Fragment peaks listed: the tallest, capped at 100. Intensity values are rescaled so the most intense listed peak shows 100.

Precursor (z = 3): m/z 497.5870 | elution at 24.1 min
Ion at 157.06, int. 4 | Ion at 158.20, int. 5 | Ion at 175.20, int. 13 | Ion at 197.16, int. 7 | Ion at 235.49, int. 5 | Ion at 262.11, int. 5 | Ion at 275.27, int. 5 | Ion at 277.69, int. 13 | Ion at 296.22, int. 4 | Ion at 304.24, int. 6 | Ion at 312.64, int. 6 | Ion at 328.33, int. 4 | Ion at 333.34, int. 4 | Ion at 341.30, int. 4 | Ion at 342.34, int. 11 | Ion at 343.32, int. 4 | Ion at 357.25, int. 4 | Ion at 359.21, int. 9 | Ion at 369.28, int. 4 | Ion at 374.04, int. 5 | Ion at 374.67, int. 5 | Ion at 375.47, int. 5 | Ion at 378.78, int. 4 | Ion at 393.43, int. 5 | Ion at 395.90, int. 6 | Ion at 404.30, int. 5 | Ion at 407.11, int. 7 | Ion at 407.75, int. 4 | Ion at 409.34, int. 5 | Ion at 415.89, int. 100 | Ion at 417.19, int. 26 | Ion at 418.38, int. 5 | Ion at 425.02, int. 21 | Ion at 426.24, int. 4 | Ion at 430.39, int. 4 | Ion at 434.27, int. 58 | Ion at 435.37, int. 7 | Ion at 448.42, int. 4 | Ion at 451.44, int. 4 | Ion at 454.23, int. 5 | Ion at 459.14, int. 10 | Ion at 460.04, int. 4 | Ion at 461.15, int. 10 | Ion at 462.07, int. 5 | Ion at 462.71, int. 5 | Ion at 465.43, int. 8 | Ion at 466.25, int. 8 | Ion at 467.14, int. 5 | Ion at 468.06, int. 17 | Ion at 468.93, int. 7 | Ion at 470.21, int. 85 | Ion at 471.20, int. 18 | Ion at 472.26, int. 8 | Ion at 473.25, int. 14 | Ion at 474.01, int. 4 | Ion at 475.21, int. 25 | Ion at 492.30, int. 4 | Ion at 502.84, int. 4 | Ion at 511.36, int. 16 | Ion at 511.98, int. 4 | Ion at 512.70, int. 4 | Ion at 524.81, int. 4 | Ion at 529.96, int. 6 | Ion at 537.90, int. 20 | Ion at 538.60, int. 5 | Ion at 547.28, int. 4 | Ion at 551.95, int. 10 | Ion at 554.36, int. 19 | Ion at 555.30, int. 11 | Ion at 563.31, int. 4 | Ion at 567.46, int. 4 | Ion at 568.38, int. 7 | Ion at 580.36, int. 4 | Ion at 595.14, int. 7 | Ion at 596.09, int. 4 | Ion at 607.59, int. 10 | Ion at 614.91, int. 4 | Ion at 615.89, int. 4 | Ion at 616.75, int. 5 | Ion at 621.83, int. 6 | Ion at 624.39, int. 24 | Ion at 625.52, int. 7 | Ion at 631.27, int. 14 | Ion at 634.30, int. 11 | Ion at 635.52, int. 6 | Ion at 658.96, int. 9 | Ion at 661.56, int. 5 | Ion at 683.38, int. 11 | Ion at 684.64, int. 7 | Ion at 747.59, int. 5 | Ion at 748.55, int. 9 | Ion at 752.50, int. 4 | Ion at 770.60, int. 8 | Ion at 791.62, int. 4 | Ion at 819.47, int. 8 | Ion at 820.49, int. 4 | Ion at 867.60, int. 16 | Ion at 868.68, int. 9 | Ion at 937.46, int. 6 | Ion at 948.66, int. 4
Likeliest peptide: (cam)-RQQPGPSEHIER
Est. probability: 65%
Measured neutral mass: 1489.739 Da
Interpreted peaks: 175.20 -> y1, 304.24 -> y2, 417.19 -> y3, 554.36 -> y4, 277.69 -> y4 2+, 683.38 -> y5, 867.60 -> y7, 434.27 -> y7 2+, 511.36 -> y9 2+, 342.34 -> b2, 470.21 -> b3, 567.46 -> b4, 624.39 -> b5, 937.46 -> b8, 537.90 -> b9 2+, 359.21 -> b9 3+, 658.96 -> b11 2+, 418.38 -> y3 isotope, 471.20 -> b3 isotope, 625.52 -> b5 isotope, 868.68 -> y7 isotope

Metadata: The sample was sourced from Homo sapiens. Experimental condition: strain: 38HK (HPV38 E6/E7-transformed keratinocytes); material: nuclear protein extract; extract: tandem affinity purification (IgG then calmodulin). The digesting enzyme was trypsin. The instrument was LTQ Orbitrap Elite, and the fragmentation method was CID. Fragment masses are of low resolution, good to about 0.5 m/z.